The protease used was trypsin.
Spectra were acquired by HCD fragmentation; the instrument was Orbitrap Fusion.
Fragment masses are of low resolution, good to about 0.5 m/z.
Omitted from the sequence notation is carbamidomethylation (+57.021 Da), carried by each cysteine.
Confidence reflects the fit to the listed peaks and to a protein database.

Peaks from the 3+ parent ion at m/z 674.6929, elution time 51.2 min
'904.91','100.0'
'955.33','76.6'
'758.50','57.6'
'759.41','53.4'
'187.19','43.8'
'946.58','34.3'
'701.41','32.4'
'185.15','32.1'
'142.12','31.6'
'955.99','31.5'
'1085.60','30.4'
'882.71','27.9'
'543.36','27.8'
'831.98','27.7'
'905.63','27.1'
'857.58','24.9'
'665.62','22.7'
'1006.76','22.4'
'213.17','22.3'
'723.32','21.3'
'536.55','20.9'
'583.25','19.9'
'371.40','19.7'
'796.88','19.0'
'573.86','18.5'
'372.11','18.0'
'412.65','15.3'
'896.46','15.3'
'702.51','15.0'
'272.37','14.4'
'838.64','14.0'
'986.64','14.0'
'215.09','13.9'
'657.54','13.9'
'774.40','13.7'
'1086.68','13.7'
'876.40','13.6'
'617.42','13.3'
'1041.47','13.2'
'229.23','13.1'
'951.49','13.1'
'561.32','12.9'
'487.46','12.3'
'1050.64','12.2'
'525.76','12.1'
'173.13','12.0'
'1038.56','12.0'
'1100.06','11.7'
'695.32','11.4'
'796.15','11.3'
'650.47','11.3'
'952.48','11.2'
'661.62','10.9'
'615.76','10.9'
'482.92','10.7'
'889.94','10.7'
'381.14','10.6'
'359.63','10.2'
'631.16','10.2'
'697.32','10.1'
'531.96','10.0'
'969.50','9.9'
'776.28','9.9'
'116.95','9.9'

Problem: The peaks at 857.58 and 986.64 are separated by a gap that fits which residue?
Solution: A difference of 129.06 is observed; it matches glutamate (E), residue mass 129.04.

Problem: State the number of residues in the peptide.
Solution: Residues: 21.

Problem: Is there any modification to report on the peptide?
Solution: No modification to report.

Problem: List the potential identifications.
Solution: LTGGTGVDHVVEVGGTGTLPR 99%

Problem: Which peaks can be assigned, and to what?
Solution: 904.91: y19^2 | 955.33: y20^2 | 758.50: y8 | 187.19: a2 | 701.41: y7 or b8 | 1085.60: y11 | 543.36: y5 | 857.58: y9 | 583.25: b12^2 | 796.88: y16^2 | 986.64: y10 | 215.09: b2 | 1086.68: y11 M+1 | 876.40: y18^2 or b19^2 | 661.62: y13^2 or b14^2 | 531.96: y16^3 | 969.50: y10-NH3